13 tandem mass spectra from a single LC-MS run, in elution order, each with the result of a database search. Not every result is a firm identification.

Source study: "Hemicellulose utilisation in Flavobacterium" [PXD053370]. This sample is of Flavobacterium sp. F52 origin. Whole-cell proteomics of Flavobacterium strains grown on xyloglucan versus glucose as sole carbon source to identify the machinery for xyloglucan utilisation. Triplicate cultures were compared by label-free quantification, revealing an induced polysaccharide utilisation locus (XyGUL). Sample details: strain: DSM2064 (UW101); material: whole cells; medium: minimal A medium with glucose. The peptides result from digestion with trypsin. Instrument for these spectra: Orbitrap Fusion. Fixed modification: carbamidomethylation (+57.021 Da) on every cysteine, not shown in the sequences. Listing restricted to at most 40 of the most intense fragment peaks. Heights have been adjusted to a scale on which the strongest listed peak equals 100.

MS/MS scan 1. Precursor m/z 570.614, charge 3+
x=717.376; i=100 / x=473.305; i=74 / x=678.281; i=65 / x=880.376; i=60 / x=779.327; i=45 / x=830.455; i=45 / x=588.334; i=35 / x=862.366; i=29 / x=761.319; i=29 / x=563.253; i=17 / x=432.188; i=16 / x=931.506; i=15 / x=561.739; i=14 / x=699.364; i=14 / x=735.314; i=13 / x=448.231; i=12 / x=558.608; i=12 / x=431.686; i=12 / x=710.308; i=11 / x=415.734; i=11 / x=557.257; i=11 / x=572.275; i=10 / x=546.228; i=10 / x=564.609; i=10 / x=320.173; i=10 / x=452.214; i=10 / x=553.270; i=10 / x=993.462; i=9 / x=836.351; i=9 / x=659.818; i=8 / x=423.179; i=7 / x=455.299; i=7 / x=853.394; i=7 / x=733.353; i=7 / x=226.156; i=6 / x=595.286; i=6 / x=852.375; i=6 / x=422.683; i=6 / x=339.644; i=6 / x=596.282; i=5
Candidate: RYQDDTTIEDPKTK (confidence 99%)
Monoisotopic mass: 1708.8268 Da
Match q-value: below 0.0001
Precursor neutral mass: 1708.820 Da
Assignments:
y4	473.305
y5	588.334
y6	717.376
y7	830.455
y7^2+	415.734
y8	931.506
b2	320.173
b3	448.231
b4	563.253
b5	678.281
b5^2+	339.644
b6	779.327
b7	880.376
b8	993.462
y4-H2O	455.299
y6-H2O	699.364
b4-NH3	546.228
b6-H2O	761.319
b7-H2O	862.366
b7-H2O^2+	431.686
parent-H2O^3+	564.609
int PK	226.156

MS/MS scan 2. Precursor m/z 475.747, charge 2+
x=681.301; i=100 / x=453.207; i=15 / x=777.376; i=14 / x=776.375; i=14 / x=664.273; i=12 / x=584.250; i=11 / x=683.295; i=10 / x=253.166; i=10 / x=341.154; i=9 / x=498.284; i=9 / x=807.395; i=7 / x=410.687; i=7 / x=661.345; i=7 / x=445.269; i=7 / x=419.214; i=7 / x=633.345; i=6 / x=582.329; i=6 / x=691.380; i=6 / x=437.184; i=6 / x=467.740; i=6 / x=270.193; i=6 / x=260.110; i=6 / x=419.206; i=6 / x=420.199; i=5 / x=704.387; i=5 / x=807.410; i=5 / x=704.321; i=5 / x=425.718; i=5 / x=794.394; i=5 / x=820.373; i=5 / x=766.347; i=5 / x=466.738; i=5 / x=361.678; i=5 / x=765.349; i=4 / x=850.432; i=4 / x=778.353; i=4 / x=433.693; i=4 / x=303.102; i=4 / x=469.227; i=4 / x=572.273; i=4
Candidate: LRPMYDR (confidence 99%)
Monoisotopic mass: 949.4804 Da
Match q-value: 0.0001
Precursor neutral mass: 949.479 Da
Assignments:
y3	453.207
y4	584.250
y5	681.301
y5^2+	341.154
y6^2+	419.206
b2	270.193
b4	498.284
b5	661.345
b6	776.375
y5-NH3	664.273
y6-NH3	820.373
y6-NH3^2+	410.687
b2-NH3	253.166
parent-H2O^2+	466.738

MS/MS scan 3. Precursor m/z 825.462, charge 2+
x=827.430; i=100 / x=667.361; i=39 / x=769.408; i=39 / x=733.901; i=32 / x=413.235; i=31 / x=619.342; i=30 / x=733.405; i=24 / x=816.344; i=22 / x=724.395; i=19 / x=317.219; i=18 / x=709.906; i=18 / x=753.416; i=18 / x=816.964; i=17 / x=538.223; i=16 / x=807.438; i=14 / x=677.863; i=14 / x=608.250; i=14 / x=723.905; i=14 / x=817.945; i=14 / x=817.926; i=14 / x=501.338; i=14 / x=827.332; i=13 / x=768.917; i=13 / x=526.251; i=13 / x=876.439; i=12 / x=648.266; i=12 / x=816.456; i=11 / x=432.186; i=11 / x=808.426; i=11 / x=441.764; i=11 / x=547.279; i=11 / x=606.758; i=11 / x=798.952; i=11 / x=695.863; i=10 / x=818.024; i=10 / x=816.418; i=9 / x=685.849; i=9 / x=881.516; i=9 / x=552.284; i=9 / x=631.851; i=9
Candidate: IALDQVEKHDIAIGK (confidence 99%)
Monoisotopic mass: 1648.9148 Da
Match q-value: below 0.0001
Precursor neutral mass: 1648.909 Da
Assignments:
y3	317.219
y5	501.338
y7	753.416
y8	881.516
y11^2+	619.342
y13^2+	733.405
y14^2+	768.917
b4	413.235
b7	769.408
b11^2+	631.851
b12^2+	667.361
b13^2+	723.905
y13-H2O^2+	724.395
parent-H2O^2+	816.456
parent-NH3^2+	816.964
y13^2+ isotope	733.901

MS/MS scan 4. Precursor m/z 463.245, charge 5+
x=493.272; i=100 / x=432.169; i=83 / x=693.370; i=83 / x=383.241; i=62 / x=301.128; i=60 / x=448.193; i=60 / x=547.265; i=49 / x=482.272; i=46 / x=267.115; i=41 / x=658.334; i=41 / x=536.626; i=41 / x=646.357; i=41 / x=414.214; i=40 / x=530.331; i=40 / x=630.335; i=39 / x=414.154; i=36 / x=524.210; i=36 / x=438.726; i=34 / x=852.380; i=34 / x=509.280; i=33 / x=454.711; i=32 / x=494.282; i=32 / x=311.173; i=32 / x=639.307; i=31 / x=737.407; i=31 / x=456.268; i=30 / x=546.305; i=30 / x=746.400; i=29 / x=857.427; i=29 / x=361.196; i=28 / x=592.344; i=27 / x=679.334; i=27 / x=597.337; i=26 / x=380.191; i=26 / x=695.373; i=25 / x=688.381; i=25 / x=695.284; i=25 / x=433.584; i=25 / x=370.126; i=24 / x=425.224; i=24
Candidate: MYHLLEHVGTKPNVFYHVK (confidence 90%)
Monoisotopic mass: 2311.1936 Da
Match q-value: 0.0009
Precursor neutral mass: 2311.189 Da
Assignments:
y3	383.241
y4	546.305
y5	693.370
y13^3+	509.280
b3	432.169
b5	658.334
b3-H2O	414.154
a2	267.115
int PNV	311.173
int LEH	380.191
int YHL	414.214
int VFYH	547.265

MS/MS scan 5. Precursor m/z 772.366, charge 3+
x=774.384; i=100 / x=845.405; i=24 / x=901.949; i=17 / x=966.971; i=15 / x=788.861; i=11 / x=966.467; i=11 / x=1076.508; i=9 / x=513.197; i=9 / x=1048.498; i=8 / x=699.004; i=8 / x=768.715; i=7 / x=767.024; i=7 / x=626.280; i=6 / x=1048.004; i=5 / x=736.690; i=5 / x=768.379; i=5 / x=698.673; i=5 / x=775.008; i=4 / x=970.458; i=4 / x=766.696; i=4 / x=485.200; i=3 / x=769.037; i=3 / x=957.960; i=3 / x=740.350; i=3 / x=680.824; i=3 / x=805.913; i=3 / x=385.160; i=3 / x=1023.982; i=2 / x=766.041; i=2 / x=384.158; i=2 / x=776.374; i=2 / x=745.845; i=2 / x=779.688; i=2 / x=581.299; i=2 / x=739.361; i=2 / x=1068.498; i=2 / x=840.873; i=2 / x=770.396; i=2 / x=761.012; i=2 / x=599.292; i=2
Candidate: YGYEIISEHQEDNYINSLK (confidence 90%)
Monoisotopic mass: 2314.0754 Da
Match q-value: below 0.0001
Precursor neutral mass: 2314.076 Da
Assignments:
y11^2+	680.824
y13^2+	788.861
y14^2+	845.405
y15^2+	901.949
y16^2+	966.467
y17^2+	1048.004
y17^3+	699.004
y18^2+	1076.508
b3	384.158
b4	513.197
b5	626.280
b6	739.361
y16-NH3^2+	957.960
a4	485.200
parent-NH3^3+	766.696
parent-NH3^3+ isotope	767.024
y16^2+ isotope	966.971
y17^2+ isotope	1048.498

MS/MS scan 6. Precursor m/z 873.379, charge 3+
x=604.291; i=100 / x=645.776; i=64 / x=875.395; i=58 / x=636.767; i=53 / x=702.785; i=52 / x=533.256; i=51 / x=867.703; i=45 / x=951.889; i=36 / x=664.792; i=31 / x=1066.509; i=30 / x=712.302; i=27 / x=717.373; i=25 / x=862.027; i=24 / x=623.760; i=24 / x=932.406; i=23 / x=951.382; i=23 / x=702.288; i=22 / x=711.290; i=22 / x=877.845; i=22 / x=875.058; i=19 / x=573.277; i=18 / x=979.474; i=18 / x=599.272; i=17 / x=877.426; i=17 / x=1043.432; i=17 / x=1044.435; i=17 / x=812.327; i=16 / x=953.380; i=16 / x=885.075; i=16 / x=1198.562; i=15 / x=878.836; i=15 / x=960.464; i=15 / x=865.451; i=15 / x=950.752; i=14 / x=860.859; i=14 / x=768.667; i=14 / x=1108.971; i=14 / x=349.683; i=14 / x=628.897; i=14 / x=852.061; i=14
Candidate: KSDEINDEGTNSMMSDFIAEQEK (confidence 90%)
Monoisotopic mass: 2617.1160 Da
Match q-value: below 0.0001
From protein: DNA protection during starvation protein (dps, A0AAC9GJ53)
Position in protein: 124-146
Precursor neutral mass: 2617.115 Da
Assignments:
y4	533.256
y5	604.291
y6	717.373
y8	979.474
y9	1066.509
y10^2+	599.272
y11^2+	664.792
b5	573.277
b12^2+	645.776
b13^2+	711.290
b16^2+	877.845
b17^2+	951.382
b19^2+	1043.432
b12-H2O^2+	636.767
b13-H2O^2+	702.288
b13-NH3^2+	702.785
parent-NH3^3+	867.703
b17^2+ isotope	951.889

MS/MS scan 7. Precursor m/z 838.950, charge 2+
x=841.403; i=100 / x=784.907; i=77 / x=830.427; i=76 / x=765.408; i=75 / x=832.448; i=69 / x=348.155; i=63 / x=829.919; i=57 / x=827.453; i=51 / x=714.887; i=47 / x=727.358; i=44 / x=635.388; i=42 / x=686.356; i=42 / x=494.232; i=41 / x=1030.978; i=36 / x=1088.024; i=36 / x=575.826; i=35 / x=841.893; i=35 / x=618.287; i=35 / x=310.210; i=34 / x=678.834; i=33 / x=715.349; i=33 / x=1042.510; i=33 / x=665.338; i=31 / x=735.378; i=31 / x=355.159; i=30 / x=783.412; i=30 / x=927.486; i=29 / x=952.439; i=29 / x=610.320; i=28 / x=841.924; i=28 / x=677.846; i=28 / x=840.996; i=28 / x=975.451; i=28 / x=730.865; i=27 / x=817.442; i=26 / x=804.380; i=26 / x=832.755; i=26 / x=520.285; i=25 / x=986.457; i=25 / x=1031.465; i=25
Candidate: RIQEITEGDILSFR (confidence 60%)
Precursor neutral mass: 1675.885 Da
Assignments:
y5	635.388
b8	927.486
b9	1042.510
parent-NH3^2+	830.427

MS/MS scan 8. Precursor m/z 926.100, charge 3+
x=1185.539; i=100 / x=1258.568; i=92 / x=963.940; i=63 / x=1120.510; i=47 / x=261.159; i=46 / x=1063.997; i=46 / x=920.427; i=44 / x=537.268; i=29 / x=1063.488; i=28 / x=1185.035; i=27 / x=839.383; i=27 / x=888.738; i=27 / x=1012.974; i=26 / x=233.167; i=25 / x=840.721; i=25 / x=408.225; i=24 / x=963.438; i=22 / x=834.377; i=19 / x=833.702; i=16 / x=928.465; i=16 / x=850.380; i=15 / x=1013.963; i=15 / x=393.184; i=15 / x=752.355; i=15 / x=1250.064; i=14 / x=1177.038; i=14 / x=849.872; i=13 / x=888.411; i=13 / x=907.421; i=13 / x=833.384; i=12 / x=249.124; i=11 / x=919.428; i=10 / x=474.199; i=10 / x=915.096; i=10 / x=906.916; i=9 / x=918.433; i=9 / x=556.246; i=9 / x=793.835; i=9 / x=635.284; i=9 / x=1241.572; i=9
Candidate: LFFENTVNLLHTNEEYQQYDMK (confidence 90%)
Monoisotopic mass: 2775.2850 Da
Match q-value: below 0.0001
Precursor neutral mass: 2775.278 Da
Assignments:
y3	393.184
y4	556.246
y13^2+	849.872
y15^2+	963.438
y16^2+	1012.974
y17^2+	1063.488
y18^2+	1120.510
y19^2+	1185.035
y20^2+	1258.568
y20^3+	839.383
b2	261.159
b3	408.225
b4	537.268
b6	752.355
b20^2+	1250.064
b20-NH3^2+	1241.572
a2	233.167
parent-NH3^3+	920.427
y13^2+ isotope	850.380
y17^2+ isotope	1063.997

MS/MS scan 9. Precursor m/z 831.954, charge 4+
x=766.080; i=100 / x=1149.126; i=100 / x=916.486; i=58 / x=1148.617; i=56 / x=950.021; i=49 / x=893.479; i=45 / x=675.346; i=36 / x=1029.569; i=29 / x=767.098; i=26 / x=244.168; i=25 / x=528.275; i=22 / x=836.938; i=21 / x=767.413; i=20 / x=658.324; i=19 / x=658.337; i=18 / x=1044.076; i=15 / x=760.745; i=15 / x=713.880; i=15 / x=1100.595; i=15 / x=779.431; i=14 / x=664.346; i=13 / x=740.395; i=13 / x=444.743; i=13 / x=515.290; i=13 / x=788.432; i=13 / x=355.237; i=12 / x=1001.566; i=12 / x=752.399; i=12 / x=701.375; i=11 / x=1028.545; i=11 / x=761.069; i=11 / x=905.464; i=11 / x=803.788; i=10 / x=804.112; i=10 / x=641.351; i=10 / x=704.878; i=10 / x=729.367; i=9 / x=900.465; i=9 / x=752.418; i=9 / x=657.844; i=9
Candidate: GDKNLFLQIPNSVIIDGVDTTKDLGSNLIPK (confidence 90%)
Monoisotopic mass: 3323.7977 Da
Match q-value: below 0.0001
Precursor neutral mass: 3323.787 Da
Assignments:
y2	244.168
y13^2+	701.375
y15^2+	779.431
y16^2+	836.938
y17^2+	893.479
y18^2+	950.021
y22^2+	1148.617
y22^3+	766.080
y23^3+	803.788
b5	528.275
b6	675.346
b7	788.432
b8	916.486
b9	1029.569
b9^2+	515.290
b12^2+	664.346
b13^2+	713.880
b6-NH3	658.324
b13-H2O^2+	704.878
y22^2+ isotope	1149.126

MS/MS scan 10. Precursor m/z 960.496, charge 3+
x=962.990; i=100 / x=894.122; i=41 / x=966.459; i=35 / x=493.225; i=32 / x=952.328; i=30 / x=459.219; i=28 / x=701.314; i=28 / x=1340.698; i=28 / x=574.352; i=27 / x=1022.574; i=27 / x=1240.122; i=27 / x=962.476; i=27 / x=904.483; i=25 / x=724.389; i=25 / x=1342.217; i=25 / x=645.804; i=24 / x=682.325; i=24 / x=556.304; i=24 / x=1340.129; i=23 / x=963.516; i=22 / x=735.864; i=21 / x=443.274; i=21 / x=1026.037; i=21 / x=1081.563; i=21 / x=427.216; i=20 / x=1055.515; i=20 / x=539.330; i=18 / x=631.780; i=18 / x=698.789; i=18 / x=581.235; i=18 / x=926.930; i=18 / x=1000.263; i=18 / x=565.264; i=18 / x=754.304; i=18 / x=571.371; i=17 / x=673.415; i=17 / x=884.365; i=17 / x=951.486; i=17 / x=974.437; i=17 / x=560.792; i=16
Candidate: SISIDDSLLEDKEQLEDYLVVTLNK (confidence 60%)
Precursor neutral mass: 2878.466 Da
Assignments:
y5	574.352
y6	673.415
y18^2+	1081.563
y21^2+	1240.122
b10-H2O	1055.515

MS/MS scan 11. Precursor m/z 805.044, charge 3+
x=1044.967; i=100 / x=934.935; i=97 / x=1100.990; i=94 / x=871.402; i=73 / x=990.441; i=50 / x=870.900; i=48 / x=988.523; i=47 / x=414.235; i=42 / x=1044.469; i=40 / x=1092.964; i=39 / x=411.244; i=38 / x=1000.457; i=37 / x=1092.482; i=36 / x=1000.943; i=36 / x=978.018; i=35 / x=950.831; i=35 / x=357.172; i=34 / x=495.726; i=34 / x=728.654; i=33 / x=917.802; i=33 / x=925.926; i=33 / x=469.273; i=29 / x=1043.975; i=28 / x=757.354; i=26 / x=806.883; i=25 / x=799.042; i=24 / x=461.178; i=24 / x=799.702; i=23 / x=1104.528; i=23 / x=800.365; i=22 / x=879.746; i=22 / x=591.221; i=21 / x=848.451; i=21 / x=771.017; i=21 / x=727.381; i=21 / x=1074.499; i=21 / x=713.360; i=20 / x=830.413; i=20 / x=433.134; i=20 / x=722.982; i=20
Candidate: LVNSMQEVFDFIDYWDVHR (confidence 90%)
Monoisotopic mass: 2412.1209 Da
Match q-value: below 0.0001
Precursor neutral mass: 2412.110 Da
Assignments:
y3	411.244
y7	990.441
y7^2+	495.726
y13^2+	870.900
y14^2+	934.935
y15^2+	1000.457
y16^2+	1043.975
y17^2+	1100.990
b4	414.235
y14-H2O^2+	925.926
y17-NH3^2+	1092.482
parent-H2O^3+	799.042
int NSMQ	461.178
y13^2+ isotope	871.402
y16^2+ isotope	1044.469

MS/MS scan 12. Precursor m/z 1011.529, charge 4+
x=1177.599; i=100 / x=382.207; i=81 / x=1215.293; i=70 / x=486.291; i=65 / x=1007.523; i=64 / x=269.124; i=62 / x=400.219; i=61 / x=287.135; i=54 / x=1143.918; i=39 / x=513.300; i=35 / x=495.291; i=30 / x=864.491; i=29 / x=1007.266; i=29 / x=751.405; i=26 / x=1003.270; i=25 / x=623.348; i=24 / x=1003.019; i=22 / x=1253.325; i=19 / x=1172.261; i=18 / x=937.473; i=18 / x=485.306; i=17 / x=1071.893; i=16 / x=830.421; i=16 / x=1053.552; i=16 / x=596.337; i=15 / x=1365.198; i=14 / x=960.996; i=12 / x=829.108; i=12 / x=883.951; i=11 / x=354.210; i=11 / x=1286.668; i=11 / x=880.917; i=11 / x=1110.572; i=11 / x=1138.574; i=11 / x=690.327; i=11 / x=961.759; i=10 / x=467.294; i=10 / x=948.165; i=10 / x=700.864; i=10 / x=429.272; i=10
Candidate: GQTIITTDGTTLLGADDKAGITEIVSAMEYLIQHPEIK (confidence 90%)
Monoisotopic mass: 4042.0820 Da
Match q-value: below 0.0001
From protein: Peptidase T (pepT, A0ABY0LKM9)
Position in protein: 126-163
Precursor neutral mass: 4042.087 Da
Assignments:
y4	486.291
y5	623.348
y6	751.405
y7	864.491
y11^2+	700.864
y22^3+	829.108
y30^3+	1071.893
y32^3+	1143.918
y33^3+	1177.599
y34^3+	1215.293
b3	287.135
b4	400.219
b5	513.300
b8	830.421
b26^2+	1286.668
b3-H2O	269.124
b4-H2O	382.207
b5-H2O	495.291
b6-H2O	596.337
a5	485.306
parent-NH3^4+	1007.266
int TIIT	429.272
parent-NH3^4+ isotope	1007.523

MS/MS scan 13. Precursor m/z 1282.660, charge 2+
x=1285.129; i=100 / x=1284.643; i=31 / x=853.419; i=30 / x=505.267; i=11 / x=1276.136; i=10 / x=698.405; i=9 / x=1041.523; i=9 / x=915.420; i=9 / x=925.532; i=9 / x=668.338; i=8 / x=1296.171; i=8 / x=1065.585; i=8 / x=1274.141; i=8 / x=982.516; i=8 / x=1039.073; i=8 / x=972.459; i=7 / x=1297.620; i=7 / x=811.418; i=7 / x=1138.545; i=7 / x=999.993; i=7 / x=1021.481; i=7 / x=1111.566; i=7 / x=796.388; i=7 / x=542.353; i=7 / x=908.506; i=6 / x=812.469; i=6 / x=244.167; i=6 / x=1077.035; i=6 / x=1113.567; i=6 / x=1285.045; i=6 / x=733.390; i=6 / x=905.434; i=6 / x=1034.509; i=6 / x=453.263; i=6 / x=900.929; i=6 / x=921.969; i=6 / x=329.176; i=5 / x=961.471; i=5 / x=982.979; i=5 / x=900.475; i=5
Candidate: LTELLQNLSATLEGEVGGAYTTQR (confidence 90%)
Monoisotopic mass: 2563.3130 Da
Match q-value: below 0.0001
From protein: ATP synthase gamma chain (atpG, A0AA94F151)
Position in protein: 49-72
Precursor neutral mass: 2563.305 Da
Assignments:
y4	505.267
y5	668.338
y7	796.388
y8	853.419
y11	1138.545
b6	698.405
b8	925.532
b8-NH3	908.506
b10-H2O	1065.585
parent-NH3^2+	1274.141